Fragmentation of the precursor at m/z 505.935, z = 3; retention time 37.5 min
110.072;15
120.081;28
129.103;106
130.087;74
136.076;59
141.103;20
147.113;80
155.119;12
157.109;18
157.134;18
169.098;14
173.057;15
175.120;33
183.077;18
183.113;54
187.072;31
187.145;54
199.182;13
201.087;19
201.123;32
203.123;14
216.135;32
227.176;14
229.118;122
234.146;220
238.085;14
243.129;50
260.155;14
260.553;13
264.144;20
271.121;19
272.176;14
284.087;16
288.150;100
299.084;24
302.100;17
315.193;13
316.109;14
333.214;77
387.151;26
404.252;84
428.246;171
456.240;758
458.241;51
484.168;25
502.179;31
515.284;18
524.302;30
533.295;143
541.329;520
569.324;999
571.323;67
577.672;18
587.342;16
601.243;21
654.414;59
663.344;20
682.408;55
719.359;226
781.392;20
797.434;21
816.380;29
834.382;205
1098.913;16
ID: RMPAILDGEEAVSK (0.99)
Mods: none | Theoretical neutral mass: 1514.7763 Da | Bond coverage: 10 of 13 | Organism: Homo sapiens | Precursor neutral mass: 1514.783 Da | Stretches of unproven order: R1-M2, P3-A4, G8-E9
Peak annotations: y1 147.113, y2 234.146, y3 333.214, y4 404.252, y5 533.295, y7 719.359, y8 834.382, b2 288.150, b4 456.240, b5 569.324, b6 682.408, b7 797.434, y1-H2O 129.103, y1-NH3 130.087, y2-H2O 216.135, y5-H2O 515.284, y8-H2O 816.380, b2-NH3 271.121, a2 260.155, a4 428.246, a5 541.329, a6 654.414, internal-PA-CO 141.103, internal-PA 169.098, internal-DG 173.057, internal-EA-H2O 183.077, internal-GE 187.072, internal-IL-CO 199.182, internal-EA 201.087, internal-LD-CO 201.123, internal-IL 227.176, internal-LD 229.118, internal-DGE-H2O 284.087, internal-DGE 302.100, internal-GEEA 387.151

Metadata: Origin (species): Homo sapiens. Fragmentation by HCD.